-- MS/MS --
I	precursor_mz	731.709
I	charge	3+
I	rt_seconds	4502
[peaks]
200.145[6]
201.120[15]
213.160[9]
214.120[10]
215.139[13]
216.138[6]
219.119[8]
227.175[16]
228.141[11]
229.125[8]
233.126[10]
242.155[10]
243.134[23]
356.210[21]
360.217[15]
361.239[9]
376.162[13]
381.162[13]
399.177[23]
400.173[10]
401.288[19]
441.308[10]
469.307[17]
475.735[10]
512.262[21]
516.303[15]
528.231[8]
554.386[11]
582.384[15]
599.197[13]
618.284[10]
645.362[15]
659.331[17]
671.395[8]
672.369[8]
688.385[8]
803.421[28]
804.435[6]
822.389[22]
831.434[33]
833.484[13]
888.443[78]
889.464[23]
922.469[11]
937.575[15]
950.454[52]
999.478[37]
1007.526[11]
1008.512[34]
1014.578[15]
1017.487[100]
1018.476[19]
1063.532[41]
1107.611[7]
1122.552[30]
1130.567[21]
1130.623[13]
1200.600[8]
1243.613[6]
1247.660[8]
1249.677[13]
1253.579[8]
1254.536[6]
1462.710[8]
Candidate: NFHIFYQLIEGGEEDLLR
Assignment confidence: fairly confident
Runners-up: nothing close
Mods: none
Calculated monoisotopic mass: 2192.0902 Da
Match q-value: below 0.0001
Neutral mass: 2192.105 Da
Peaks accounted for: 215.139 -> int(IE-CO), 227.175 -> int(LI), 243.134 -> int(IE), 381.162 -> b3-H2O, 399.177 -> b3, 401.288 -> y3, 475.735 -> b7++, 512.262 -> b4, 645.362 -> y5, 659.331 -> b5, 822.389 -> b6, 888.443 -> y8, 889.464 -> y15-NH3++, 950.454 -> b7, 999.478 -> y9-H2O, 1017.487 -> y9, 1063.532 -> b8, 1130.567 -> y10

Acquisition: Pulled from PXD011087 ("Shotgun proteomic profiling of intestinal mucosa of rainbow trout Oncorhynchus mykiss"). Organism: Oncorhynchus mykiss. Sample details: material: posterior intestinal mucosa; treatment: Yersinia ruckeri biotype 2 (A7959-11) bath exposure; time: 3 days post exposure; extract: FASP tryptic digest. The proteins had been digested by trypsin. These spectra were measured on TripleTOF 5600.